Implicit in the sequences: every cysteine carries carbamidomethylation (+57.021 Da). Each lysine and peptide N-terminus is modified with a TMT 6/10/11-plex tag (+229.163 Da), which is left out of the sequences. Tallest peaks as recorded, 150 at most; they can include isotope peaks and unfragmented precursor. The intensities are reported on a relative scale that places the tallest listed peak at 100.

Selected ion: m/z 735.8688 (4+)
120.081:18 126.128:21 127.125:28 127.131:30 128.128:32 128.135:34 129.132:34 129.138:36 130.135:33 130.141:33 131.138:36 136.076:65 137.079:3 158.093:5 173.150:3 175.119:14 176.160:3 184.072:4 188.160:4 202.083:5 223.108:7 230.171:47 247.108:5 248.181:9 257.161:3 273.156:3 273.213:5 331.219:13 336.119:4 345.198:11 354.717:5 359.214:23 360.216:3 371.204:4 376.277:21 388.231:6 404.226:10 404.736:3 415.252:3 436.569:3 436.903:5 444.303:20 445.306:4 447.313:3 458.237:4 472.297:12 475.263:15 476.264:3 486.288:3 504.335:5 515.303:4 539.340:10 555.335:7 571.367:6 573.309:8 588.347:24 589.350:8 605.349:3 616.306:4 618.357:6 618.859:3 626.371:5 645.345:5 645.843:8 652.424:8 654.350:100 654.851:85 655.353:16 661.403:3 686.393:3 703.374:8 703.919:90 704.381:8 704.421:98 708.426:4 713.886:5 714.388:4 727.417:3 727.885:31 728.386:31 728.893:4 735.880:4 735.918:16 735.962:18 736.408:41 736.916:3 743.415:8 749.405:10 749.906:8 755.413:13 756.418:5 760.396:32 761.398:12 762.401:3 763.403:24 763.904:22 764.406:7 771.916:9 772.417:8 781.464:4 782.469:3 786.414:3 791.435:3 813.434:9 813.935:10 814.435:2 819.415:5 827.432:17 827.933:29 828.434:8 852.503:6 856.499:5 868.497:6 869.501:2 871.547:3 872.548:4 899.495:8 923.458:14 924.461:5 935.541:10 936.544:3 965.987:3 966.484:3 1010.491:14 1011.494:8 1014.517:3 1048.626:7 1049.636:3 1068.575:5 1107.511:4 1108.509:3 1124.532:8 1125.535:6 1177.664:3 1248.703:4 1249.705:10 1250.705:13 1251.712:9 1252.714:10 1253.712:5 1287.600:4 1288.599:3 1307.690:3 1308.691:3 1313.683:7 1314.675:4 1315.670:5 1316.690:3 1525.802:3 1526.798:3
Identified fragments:
120.081  imm. F
126.128  reporter
127.125  reporter
127.131  reporter
128.128  reporter
128.135  reporter
129.132  reporter
129.138  reporter
130.135  reporter
130.141  reporter
131.138  reporter
136.076  imm. Y
137.079  imm. Y M+1
158.093  y1-NH3
175.119  y1
184.072  int. SGG-H2O
202.083  int. SGG
230.171  intact tag
257.161  y2-NH3
336.119  int. YGD
345.198  b1
371.204  y4-NH3
388.231  y4
404.736  b5++
436.569  b10+++
458.237  y5-NH3
475.263  y5
476.264  y5 M+1
515.303  b3
588.347  y6
589.350  y6 M+1
645.345  b10-H2O++
645.843  b10-NH3++
654.350  b10++
654.851  b10++ M+1
655.353  b10++ M+2
703.374  y7
704.381  y7 M+1
727.885  b11++
728.386  b11++ M+1
728.893  b11++ M+2
760.396  y8
761.398  y8 M+1
762.401  y8 M+2
763.403  b12++
763.904  b12++ M+1
764.406  b12++ M+2
791.435  b5-NH3
827.432  b13++
827.933  b13++ M+1
828.434  b13++ M+2
923.458  y9
924.461  y9 M+1
965.987  b15++
966.484  b15++ M+1
1010.491  y10
1011.494  y10 M+1
1107.511  y11-NH3
1108.509  y11-NH3 M+1
1124.532  y11
1125.535  y11 M+1
1287.600  y12
1288.599  y12 M+1
1307.690  b10
1308.691  b10 M+1
1525.802  b12
1526.798  b12 M+1
Best candidate: N(+0.98)GLHRPVSTDFAQYNSYGDISGGVR (98%)
Theoretical neutral mass: 2939.4365 Da | Precursor error: +3.3 ppm | Taxon: Mus musculus | Precursor neutral mass: 2939.446 Da | Order taken from the database: G2-L3, H4-R5, P6-D10, G22-V24

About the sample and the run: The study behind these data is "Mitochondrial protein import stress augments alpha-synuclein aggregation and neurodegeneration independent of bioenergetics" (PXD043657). Sample: Mus musculus. Conditions of this sample: material: spinal cord, Triton X-100 insoluble fraction; extract: 0.5% Triton X-100 insoluble fraction. Cleaved with trypsin. The instrument in this experiment was Orbitrap Fusion Lumos.